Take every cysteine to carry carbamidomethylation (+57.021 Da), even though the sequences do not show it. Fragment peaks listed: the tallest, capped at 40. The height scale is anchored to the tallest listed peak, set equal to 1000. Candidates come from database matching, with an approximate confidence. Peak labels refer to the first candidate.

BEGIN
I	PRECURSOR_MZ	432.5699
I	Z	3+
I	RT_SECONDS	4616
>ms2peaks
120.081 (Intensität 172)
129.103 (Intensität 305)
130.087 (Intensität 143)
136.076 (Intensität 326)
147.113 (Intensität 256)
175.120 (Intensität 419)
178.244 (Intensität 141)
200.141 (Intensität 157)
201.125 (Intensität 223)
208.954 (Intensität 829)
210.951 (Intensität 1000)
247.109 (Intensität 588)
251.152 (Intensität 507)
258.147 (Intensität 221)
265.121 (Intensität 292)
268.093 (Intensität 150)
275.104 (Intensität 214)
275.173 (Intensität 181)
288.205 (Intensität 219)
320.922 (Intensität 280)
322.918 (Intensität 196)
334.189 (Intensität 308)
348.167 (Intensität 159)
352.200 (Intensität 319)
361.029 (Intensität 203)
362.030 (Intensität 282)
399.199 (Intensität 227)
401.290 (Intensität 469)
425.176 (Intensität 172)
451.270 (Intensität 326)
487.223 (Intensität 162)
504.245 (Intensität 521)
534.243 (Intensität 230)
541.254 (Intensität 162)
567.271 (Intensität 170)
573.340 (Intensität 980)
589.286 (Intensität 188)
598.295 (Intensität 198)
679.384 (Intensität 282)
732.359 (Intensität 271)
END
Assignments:
504.25,y4
251.15,b2
451.27,b4
352.20,b3
334.19,b3-H2O
129.10,y1-H2O
679.38,b6
732.36,y6
147.11,y1
258.15,y2-NH3
275.17,y2
487.22,y4-NH3
130.09,y1-NH3
Ranking:
* LHTVIDLNDQK (confidence 99%)
Modified residues: none
Formula: C56H94N16O19
Calculated monoisotopic mass: 1294.6881 Da
Bond coverage: 8 of 10
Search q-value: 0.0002
Order not fixed by the main ion series: L1-H2, N8-D9

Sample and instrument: Derived from Caenorhabditis elegans. Conditions of this sample: material: whole body; genotype: wild type; treatment: Pseudomonas lurida MYb11; time: 12 h post L4 (young adult); medium: peptone-free medium plates. The peptides come from proteins digested with trypsin. Fragment spectra were generated by HCD and measured on Orbitrap Fusion Lumos.